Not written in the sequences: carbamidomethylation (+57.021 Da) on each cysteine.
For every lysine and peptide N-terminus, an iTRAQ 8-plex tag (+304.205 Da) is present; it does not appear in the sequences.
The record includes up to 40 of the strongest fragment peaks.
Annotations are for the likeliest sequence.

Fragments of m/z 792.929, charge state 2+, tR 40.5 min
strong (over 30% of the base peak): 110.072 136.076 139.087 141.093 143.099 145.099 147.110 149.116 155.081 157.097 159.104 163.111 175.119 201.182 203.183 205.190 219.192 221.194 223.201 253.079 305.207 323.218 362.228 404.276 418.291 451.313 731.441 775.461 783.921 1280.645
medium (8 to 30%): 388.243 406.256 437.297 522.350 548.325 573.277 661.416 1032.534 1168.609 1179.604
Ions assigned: 175.119: y1+ +R; 731.441: y7+; 1032.534: y10+ +GED; 1179.604: y11+ +F; 406.256: b1+ +T; 783.921: precursor-H2O++
Best match: TFGEDALTTGIR, very likely, 90%
PTMs: only the fixed ones
Chemical formula: C62[13C]7H113N18[15N]O23
Theoretical neutral mass: 1583.8462 Da
Matched intensity: 12%
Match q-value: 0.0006
Measured neutral mass: 1583.843 Da
Order not shown by the fragments: G3-D5, A6-I11

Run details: Source organism: Penaeus vannamei. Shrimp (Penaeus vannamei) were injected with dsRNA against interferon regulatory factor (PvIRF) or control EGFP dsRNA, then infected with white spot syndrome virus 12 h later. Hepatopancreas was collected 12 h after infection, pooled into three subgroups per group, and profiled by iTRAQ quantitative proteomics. Conditions of this sample: material: hepatopancreas; treatment: white spot syndrome virus infection; time: 12 h post infection. Digested with trypsin. The instrument used was Q Exactive HF.